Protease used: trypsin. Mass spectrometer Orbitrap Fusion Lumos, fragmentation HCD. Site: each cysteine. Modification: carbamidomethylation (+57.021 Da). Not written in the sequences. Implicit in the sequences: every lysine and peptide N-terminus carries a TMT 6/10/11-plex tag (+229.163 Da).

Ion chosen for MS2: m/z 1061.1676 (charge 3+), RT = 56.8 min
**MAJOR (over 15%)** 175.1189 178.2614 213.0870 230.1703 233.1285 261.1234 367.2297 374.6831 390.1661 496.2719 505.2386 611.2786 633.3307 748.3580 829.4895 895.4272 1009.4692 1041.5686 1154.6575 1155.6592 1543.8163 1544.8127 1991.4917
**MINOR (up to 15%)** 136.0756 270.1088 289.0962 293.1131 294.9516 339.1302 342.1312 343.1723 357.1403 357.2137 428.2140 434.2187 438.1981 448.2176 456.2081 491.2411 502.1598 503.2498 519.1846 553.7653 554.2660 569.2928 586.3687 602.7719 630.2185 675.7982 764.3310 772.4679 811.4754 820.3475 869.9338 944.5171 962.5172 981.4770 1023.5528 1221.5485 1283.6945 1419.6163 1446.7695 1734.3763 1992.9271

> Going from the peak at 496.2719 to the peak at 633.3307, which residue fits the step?
A gap of 137.0588 fits histidine (H), residue mass 137.0589.

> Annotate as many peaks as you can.
immonium Y at 136.0756, y1 at 175.1189, int(PD) at 213.0870, intact tag at 230.1703, int(PY-CO) at 233.1285, int(PY) at 261.1234, int(PDG) at 270.1088, int(CQ) at 289.0962, int(YE) at 293.1131, int(PDE) at 342.1312, y3-NH3 at 343.1723, int(PDGS) at 357.1403, int(GSVI) at 357.2137, b1 at 367.2297, b4++ at 374.6831, int(PYE) at 390.1661, b5++ at 448.2176, int(PDGSV) at 456.2081, b2 at 496.2719, int(PDEC) at 502.1598, int(PYEL) at 503.2498, b6++ at 505.2386, b7++ at 553.7653, b7++ M+1 at 554.2660, int(PDGSVI) at 569.2928, y5 at 586.3687, b8++ at 611.2786, int(PDECQ) at 630.2185, b3 at 633.3307, b9++ at 675.7982, b4 at 748.3580, y7 at 772.4679, y8-H2O at 811.4754, y8 at 829.4895, b5 at 895.4272, y9 at 944.5171, a6 at 981.4770, b6 at 1009.4692, y10-H2O at 1023.5528, y10 at 1041.5686, y11 at 1154.6575, y11 M+1 at 1155.6592, b8 at 1221.5485, y12 at 1283.6945, y13 at 1446.7695, y14 at 1543.8163, y14 M+1 at 1544.8127

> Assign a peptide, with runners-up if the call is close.
* HEHDFNPDECQPYELPDGSVIINAR: 99%

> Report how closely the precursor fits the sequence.
The theoretical m/z is 1061.1664, which gives an error of +1.1 ppm.

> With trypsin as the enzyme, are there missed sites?
None present.

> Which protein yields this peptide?
Sialidase-1 (Neu1, B8Y440), residues 251 to 275; it is shared, with other genes numbering 1.

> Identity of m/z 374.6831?
m/z 374.6831: b4++, the first 4 residues (HEHD), charge 2+.